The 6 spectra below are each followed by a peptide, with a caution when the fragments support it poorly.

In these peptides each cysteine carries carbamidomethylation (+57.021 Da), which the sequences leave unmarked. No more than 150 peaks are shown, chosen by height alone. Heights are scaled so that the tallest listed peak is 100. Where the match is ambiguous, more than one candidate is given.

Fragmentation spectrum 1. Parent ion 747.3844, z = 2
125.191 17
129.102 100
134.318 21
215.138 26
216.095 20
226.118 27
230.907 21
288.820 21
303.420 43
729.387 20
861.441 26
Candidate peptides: unknown

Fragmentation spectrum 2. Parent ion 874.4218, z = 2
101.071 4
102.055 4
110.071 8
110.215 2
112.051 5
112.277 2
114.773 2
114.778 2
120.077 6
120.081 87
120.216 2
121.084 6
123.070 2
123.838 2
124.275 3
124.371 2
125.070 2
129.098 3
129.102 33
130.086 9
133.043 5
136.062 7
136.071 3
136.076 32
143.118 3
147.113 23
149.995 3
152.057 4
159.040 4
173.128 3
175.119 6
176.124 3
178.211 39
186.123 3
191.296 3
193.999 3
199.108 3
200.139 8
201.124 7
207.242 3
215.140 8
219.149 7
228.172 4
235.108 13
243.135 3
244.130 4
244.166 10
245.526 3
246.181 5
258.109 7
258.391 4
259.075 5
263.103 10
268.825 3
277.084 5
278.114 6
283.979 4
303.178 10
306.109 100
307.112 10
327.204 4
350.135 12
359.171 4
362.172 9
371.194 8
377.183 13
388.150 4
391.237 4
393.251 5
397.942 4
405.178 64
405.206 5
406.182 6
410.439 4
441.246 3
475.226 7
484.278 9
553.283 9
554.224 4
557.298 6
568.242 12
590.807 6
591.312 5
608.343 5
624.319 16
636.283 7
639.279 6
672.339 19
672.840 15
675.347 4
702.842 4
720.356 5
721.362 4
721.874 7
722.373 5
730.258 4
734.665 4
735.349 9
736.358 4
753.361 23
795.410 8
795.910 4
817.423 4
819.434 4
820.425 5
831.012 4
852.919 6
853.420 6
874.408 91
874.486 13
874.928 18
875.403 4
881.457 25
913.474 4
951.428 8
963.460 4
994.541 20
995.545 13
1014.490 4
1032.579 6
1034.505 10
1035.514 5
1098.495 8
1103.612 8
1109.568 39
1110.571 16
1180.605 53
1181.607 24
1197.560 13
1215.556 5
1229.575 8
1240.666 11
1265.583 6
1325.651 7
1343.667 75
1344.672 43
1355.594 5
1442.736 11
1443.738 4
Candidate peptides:
1. [Acetyl]-DFVYADLKEACFVK with an M+1 precursor (prob. 90%)
Interpreted peaks: 102.055 (E immonium); 120.081 (F immonium); 121.084 (F immonium iso1); 129.102 (y1-H2O); 130.086 (y1-NH3); 133.043 (C(cam) immonium); 136.076 (Y immonium); 147.113 (y1); 228.172 (y2-H2O); 235.108 (internal YA); 246.181 (y2); 350.135 (internal YAD); 393.251 (y3); 553.283 (y4); 590.807 (y10 2+); 591.312 (y10 2+ iso1); 624.319 (y5); 672.339 (y11 2+); 672.840 (y11 2+ iso1); 721.874 (y12 2+); 722.373 (y12 2+ iso1); 735.349 (y6-H2O); 736.358 (y6-H2O iso1); 753.361 (y6); 795.410 (y13 2+); 795.910 (y13 2+ iso1); 881.457 (y7); 994.541 (y8); 995.545 (y8 iso1); 1109.568 (y9); 1110.571 (y9 iso1); 1180.605 (y10); 1181.607 (y10 iso1); 1325.651 (y11-H2O); 1343.667 (y11); 1344.672 (y11 iso1); 1442.736 (y12); 1443.738 (y12 iso1)

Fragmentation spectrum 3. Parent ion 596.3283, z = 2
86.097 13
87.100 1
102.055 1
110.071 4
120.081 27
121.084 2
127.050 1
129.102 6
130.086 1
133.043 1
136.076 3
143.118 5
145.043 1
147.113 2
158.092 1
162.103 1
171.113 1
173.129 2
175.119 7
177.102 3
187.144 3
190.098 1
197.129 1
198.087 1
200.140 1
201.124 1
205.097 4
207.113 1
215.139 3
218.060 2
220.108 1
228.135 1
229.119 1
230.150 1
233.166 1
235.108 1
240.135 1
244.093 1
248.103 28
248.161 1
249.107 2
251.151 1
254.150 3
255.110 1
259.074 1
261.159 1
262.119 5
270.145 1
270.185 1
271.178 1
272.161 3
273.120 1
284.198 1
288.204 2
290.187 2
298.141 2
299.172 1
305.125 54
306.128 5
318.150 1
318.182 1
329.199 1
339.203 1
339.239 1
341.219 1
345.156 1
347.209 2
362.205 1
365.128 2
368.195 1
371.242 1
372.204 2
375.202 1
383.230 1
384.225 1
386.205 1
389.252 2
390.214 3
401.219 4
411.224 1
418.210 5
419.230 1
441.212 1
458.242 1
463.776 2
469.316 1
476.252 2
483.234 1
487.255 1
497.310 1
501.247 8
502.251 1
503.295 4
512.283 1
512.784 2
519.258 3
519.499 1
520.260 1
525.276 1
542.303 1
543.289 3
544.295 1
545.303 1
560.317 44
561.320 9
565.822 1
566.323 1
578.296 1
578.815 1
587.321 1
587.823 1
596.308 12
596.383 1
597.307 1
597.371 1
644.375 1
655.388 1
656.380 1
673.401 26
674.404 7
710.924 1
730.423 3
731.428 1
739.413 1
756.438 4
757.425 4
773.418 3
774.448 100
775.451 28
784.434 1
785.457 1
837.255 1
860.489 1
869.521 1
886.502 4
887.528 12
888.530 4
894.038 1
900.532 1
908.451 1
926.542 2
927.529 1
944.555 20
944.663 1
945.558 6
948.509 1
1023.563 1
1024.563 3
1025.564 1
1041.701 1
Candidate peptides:
1. [Acetyl]-GFGITIGNTLR with an M+1 precursor (prob. 90%)
Interpreted peaks: 86.097 (L/I immonium); 87.100 (L/I immonium iso1); 120.081 (F immonium); 121.084 (F immonium iso1); 143.118 (internal GI-CO); 158.092 (y1-NH3); 171.113 (internal GI); 175.119 (y1); 177.102 (internal FG-CO); 187.144 (internal IT-CO); 197.129 (internal IT-H2O); 205.097 (internal FG); 215.139 (internal IT); 254.150 (internal GIT-H2O); 255.110 (internal GNT-H2O); 271.178 (y2-NH3); 272.161 (internal GIT); 273.120 (internal GNT); 288.204 (y2); 318.182 (internal FGI); 371.242 (y3-H2O); 386.205 (internal TIGN); 389.252 (y3); 419.230 (internal FGIT); 463.776 (y9-H2O 2+); 503.295 (y4); 542.303 (y5-H2O); 543.289 (y5-NH3); 544.295 (y5-NH3 iso1); 560.317 (y5); 561.320 (y5 iso1); 587.321 (prec-NH3 2+); 587.823 (prec-NH3 2+ iso1); 655.388 (y6-H2O); 656.380 (y6-NH3); 673.401 (y6); 674.404 (y6 iso1); 756.438 (y7-H2O); 757.425 (y7-NH3); 774.448 (y7); 775.451 (y7 iso1); 869.521 (y8-H2O); 887.528 (y8); 888.530 (y8 iso1); 926.542 (y9-H2O); 927.529 (y9-NH3); 944.555 (y9); 945.558 (y9 iso1)

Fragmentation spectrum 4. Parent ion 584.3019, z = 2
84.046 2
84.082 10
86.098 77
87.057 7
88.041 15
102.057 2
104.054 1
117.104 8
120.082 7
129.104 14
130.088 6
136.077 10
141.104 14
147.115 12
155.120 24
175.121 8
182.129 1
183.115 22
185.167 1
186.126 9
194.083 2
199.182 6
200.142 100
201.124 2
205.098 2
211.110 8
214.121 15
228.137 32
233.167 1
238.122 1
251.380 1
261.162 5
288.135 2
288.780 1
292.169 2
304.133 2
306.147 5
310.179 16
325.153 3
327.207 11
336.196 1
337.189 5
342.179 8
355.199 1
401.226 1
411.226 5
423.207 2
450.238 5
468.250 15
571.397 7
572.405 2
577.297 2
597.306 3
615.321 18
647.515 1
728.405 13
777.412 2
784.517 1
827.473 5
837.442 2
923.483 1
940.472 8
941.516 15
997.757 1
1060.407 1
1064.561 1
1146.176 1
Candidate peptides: no confident match

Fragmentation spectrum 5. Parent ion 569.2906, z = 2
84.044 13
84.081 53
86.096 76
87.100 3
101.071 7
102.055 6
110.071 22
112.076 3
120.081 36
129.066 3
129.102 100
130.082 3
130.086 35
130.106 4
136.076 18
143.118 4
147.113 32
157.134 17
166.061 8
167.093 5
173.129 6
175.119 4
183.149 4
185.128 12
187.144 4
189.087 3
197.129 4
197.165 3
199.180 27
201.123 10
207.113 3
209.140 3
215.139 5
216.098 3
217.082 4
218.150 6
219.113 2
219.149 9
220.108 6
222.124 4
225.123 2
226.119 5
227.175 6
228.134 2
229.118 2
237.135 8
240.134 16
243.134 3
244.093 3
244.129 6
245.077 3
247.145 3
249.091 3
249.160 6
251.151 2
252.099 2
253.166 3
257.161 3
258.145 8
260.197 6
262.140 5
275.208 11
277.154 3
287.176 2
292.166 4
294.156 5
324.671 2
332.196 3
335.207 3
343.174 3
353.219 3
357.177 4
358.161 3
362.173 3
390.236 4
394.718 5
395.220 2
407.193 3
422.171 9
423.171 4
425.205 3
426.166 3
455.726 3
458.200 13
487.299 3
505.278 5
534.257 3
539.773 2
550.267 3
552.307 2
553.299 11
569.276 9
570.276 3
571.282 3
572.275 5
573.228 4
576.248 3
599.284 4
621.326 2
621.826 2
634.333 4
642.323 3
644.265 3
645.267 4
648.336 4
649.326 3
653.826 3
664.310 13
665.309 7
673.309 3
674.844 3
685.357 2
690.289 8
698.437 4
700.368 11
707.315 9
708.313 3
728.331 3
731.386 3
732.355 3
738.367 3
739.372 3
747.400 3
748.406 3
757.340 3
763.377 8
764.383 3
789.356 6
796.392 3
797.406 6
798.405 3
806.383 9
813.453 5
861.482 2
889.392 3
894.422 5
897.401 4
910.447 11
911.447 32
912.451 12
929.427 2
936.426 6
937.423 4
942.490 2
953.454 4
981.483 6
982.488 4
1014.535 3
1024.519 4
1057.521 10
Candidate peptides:
1. [Acetyl]-LAFVNKCDK with an M+1 precursor (prob. 90%)
Interpreted peaks: 84.081 (K-NH3 immonium); 86.096 (L/I immonium); 87.100 (L/I immonium iso1); 120.081 (F immonium); 129.102 (y1-H2O); 130.086 (y1-NH3); 130.106 (y1-H2O iso1); 147.113 (y1); 244.129 (y2-H2O); 262.140 (y2); 422.171 (y3); 423.171 (y3 iso1); 455.726 (y7 2+); 550.267 (y4); 664.310 (y5); 665.309 (y5 iso1); 763.377 (y6); 764.383 (y6 iso1); 910.447 (y7); 911.447 (y7 iso1); 912.451 (y7 iso2); 981.483 (y8); 982.488 (y8 iso1)

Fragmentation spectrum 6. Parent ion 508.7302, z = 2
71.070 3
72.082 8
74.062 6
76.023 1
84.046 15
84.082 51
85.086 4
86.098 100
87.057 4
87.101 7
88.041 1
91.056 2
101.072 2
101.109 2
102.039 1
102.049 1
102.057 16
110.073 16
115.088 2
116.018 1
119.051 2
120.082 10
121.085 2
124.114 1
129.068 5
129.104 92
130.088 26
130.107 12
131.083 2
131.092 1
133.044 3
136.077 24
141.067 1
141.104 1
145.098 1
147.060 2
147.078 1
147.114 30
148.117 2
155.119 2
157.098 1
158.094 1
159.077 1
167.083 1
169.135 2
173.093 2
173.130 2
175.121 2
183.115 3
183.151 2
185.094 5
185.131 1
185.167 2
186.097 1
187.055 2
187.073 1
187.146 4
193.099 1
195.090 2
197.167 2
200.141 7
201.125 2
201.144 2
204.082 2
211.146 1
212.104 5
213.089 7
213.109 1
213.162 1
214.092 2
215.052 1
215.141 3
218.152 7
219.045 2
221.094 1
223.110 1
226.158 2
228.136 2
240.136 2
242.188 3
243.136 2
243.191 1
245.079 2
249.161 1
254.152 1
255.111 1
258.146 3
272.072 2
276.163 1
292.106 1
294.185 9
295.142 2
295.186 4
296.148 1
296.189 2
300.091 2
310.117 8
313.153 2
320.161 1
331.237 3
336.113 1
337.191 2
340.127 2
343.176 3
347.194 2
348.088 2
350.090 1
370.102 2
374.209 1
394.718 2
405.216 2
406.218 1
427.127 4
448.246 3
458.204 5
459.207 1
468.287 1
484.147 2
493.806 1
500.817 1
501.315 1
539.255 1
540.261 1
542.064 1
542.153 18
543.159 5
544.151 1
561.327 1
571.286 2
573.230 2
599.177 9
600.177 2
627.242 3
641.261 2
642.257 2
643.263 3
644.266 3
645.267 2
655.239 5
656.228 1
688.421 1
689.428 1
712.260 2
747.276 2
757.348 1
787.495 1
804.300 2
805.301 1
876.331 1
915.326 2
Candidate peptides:
1. TGVNS[Phospho]M[Oxidation]LAK (prob. 85%)
2. T[Phospho]GVNSM[Oxidation]LAK (prob. 15%)
Same sequence; the site is what is uncertain.
Interpreted peaks (top candidate): 72.082 (V immonium); 74.062 (a1); 84.082 (K-NH3 immonium); 85.086 (K-NH3 immonium iso1); 86.098 (L/I immonium); 87.057 (N immonium); 87.101 (L/I immonium iso1); 101.109 (K immonium); 129.104 (y1-H2O); 130.088 (y1-NH3); 130.107 (y1-H2O iso1); 131.083 (a2); 131.092 (y1-NH3 iso1); 141.067 (b2-H2O); 147.114 (y1); 148.117 (y1 iso1); 159.077 (b2); 200.141 (y2-H2O); 201.125 (y2-NH3); 201.144 (y2-H2O iso1); 218.152 (y2); 240.136 (b3-H2O); 258.146 (b3); 331.237 (y3); 458.204 (y8 2+)

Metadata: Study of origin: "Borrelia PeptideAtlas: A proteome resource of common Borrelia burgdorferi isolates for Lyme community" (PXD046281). Sampled organism(s): Borreliella burgdorferi. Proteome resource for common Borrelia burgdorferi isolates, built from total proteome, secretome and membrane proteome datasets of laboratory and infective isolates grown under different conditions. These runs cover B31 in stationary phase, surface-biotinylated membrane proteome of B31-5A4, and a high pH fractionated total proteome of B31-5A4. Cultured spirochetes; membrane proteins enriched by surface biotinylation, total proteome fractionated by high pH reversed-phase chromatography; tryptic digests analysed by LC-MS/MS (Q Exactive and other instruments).